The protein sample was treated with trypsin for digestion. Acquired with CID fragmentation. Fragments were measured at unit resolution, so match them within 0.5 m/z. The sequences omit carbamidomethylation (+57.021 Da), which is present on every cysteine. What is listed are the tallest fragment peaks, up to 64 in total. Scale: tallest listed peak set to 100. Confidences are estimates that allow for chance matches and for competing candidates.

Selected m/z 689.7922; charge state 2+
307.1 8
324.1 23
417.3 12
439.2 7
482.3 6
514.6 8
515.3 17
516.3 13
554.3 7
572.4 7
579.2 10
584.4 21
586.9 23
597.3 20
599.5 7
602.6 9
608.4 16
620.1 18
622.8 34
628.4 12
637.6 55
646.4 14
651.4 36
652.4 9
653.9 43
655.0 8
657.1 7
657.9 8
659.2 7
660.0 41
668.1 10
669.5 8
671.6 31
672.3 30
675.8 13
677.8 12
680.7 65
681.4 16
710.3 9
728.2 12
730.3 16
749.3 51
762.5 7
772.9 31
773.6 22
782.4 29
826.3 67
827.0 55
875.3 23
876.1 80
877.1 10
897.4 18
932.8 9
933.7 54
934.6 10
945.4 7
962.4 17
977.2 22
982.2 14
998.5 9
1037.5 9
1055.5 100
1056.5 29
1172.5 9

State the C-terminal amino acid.
It is serine (S).

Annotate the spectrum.
y4 = 417.3, y5 +H = 554.3, y6 +P = 651.4, y7 +M = 782.4, y8 +D = 897.4, y9 +T = 998.5, y10 +G = 1055.5, y11++ +C = 608.4, b2 +YC = 324.1, b4 +GT = 482.3, b5 +D = 597.3, b6 +M = 728.2, b8 +PH = 962.4, b10 +PI = 1172.5, b10++ = 586.9, y11-H2O++ = 599.5, b5-H2O = 579.2, b6-H2O = 710.3, b8-NH3 = 945.4, parent-H2O++ = 680.7, y6 isotope = 652.4, y10 isotope = 1056.5

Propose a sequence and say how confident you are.
1. YCGTDMPHPITS - 99%